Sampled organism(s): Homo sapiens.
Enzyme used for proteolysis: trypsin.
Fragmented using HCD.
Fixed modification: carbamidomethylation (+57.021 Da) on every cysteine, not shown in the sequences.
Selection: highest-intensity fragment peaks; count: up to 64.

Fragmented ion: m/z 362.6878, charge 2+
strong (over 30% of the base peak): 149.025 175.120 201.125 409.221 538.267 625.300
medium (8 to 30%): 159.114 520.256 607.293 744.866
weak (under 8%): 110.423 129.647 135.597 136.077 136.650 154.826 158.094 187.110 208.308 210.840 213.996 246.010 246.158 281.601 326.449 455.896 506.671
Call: VSEYAR (near certain)
PTMs: none; Formula: C31H49N9O11; Error: +8.1 ppm; Backbone bonds with an ion: 5 of 5; Protein: Inosine-5'-monophosphate dehydrogenase 2 (IMPDH2, P12268)
Annotated peaks: 625.300 [y5], 538.267 [y4], 409.221 [y3], 175.120 [y1], 159.114 [a2], 520.256 [y4-H2O], 607.293 [y5-H2O], 246.158 [y2], 187.110 [b2], 136.077 [Y immonium], 158.094 [y1-NH3]